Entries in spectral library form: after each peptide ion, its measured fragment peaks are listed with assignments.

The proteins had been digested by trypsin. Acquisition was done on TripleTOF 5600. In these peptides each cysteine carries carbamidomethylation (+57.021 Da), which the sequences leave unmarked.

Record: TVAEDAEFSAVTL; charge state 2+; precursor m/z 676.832
120.081  94 = immonium F
129.101  94
130.055  94
159.077  94 = int SA
171.077  94
173.128  521 = a2
215.135  329
217.092  141
233.150  1000 = y2
254.148  141 = b3-H2O
272.167  188
316.114  188 = int AED
332.217  94 = y3
341.187  141
403.243  141
444.195  94
445.163  94
516.186  94
516.235  94 = b5
528.198  188
542.255  141
569.271  141
587.250  188
611.293  235
637.347  188 = y6
698.296  195 = b7-H2O
716.317  284 = b7
732.266  94
793.357  141
826.391  141
845.367  282 = b8-H2O
863.389  188 = b8
925.426  141
932.392  188 = b9-H2O
950.405  110 = b9
985.412  141
1003.428  344 = b10-H2O
1021.451  380 = b10
1025.474  94
1102.518  282 = b11-H2O
1120.517  282 = b11
1121.493  47
1121.554  47
1134.486  94
1310.649  47
1316.619  193
1388.677  47
1432.659  47
1506.777  47
1610.776  47
1708.855  47
1899.773  47
1917.819  50
Match probability: 99%

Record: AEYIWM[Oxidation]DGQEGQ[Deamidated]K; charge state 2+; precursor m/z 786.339
110.073  43
129.105  64
136.077  300 = immonium Y
147.119  64
155.084  64
159.085  43
173.093  64 = a2
175.117  43
201.089  214 = b2
249.158  171
276.160  125 = y2
282.142  150
308.154  64
333.180  86 = y3
363.201  86
364.150  646 = b3
385.162  64
449.150  86 = int WM[Oxidation]D
449.251  107
462.214  158 = y4
476.286  385
477.238  130 = b4
478.253  129
520.272  64
575.319  194
576.243  79
590.286  107 = y5
614.215  64
630.265  86 = y6-NH3
647.302  156 = y6
679.313  64
686.300  150 = y11++
688.407  686
762.326  471 = y7
768.304  86
777.847  129
782.055  86
818.292  64
845.353  229
909.365  442 = y8
1013.470  64
1027.887  43
1031.434  386
1095.448  1000 = y9
1100.508  43
1102.607  43
1110.456  43 = b9
1113.611  43
1144.513  64
1197.495  43
1208.544  150 = y10
1209.454  21
1239.486  43 = b10
1262.321  43
1310.535  43
1371.623  43
1372.570  43
1425.559  21 = b12
1425.629  21
1733.869  21
1752.906  21
1760.653  21
1778.828  21
1928.616  23
Match probability: 98%

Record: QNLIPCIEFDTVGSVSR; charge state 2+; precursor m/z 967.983
225.105  11
243.104  37 = b2
258.099  11
296.188  32
311.172  17
312.192  15
314.190  30
328.197  20 = a3
332.207  90
338.189  28 = b3-H2O
339.159  75
356.193  222 = b3
357.207  18
361.221  15 = y3
441.280  17 = a4
451.263  26 = b4-H2O
452.254  30 = b4-NH3
458.925  15
469.275  220 = b4
500.222  13
505.274  13 = y5
562.352  13
563.361  17
564.362  26
705.395  49 = y7
722.268  11
733.854  28 = y13++
736.202  213
740.291  15
771.104  11
798.305  11
816.337  24
820.425  24 = y8
874.371  54
892.376  35
933.406  22
950.424  208
1096.515  37 = y10
1359.692  35
1369.676  11
1448.689  11 = y13-H2O
1466.695  1000 = y13
1579.775  41 = y14
1692.840  17 = y15
1916.941  57
1934.964  770 = precursor
2901.352  14
Match probability: 99%

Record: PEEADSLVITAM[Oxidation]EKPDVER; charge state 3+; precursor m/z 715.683
136.061  51
199.108  64 = a2
201.126  39
227.104  154 = b2
256.105  39
259.102  39
312.117  39
349.126  39
356.144  52 = b3
358.116  39
367.127  39
369.187  65
399.198  39
403.228  154 = y3
427.147  39
427.215  39
498.241  51
510.228  39
531.295  48
542.218  128 = b5
596.285  75 = y10++
611.236  64 = b6-H2O
615.309  309 = y5
671.332  232
694.343  64
694.690  52
697.294  98
724.309  64 = b7-H2O
743.400  90 = y6
744.327  39
802.418  51 = y14++
823.375  39 = b8-H2O
841.390  39 = b8
870.423  39
880.399  39
895.461  115 = y16++
954.496  63 = b9
959.957  77 = y17++
960.488  90
1019.460  90
1026.443  26
1026.538  77
1090.525  26 = y9
1127.519  51
1127.592  142
1159.497  39
1165.459  26
1191.548  103 = y10
1192.610  26
1206.646  26
1240.636  77
1240.725  26
1241.671  51
1304.692  64
1339.733  39
1340.669  26
1621.443  13
1654.877  13
1680.797  13
1778.736  13
1854.915  51
1948.875  154
1955.887  14
2145.032  1000 = precursor
Match probability: 99%

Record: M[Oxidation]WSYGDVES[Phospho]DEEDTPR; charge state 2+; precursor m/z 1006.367
272.168  18 = y2
306.125  31 = a2
334.124  88 = b2
373.221  51 = y3
400.185  11
421.143  12
488.255  17 = y4
617.304  23
623.357  28
746.317  37
756.273  19 = b6
778.382  11
861.338  14
907.408  18
930.334  11
930.389  14 = y8-H3PO4
974.369  14 = precursor-CH4SO++
997.307  16
998.401  14
1000.764  21
1003.353  21
1041.408  11
1059.426  39 = y9-H3PO4
1089.440  17
1139.377  15 = y9-H2O
1157.378  14 = y9
1158.480  30 = y10-H3PO4
1218.467  32
1256.497  15
1330.553  34 = y12-H3PO4
1371.478  14 = y11
1428.512  41 = y12
1437.600  11
1493.564  25
1580.634  24 = y14-H3PO4
1591.572  22 = y13
1639.528  14 = b13
1678.601  24 = y14
1913.744  68
1993.736  20
2011.140  17
2011.359  37
2011.739  1000
Match probability: 85%
Runners-up: MW[Oxidation]SYGDVES[Phospho]DEEDTPR (10%)

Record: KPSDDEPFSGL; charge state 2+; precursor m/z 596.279
120.081  143 = immonium F
129.103  125
143.121  152
166.087  107
175.118  143
185.100  107
189.122  348 = y2
194.081  107
217.087  155
217.131  125
226.155  125 = b2
235.101  134
245.132  216
253.099  134
255.162  134
261.119  125
261.160  205
276.151  375 = y3
279.167  295
297.179  125
300.166  144
314.157  171
324.115  375
347.232  134
349.245  153
364.264  312
382.266  706
415.148  196 = int PSDD
440.186  180
458.199  205
493.207  188 = b9-H2O++
502.227  161 = b9++
503.193  152
516.239  305
520.283  402 = y5
543.230  225
544.187  277 = int PSDDE
560.291  153
561.233  341
578.258  850
587.284  134 = precursor-H2O++
654.287  143
655.257  142 = b6-NH3
672.281  1000 = b6
717.323  80
728.338  107
729.300  80
732.385  107
739.366  80
769.328  161 = b7
769.440  80
793.386  80
866.417  71
875.333  71
888.417  109
898.403  207 = b8-H2O
916.407  698 = b8
932.558  82
960.477  54
973.377  54
1003.446  429 = b9
1042.427  109 = b10-H2O
1045.448  69 = y10-H2O
1060.462  393 = b10
Match probability: 99%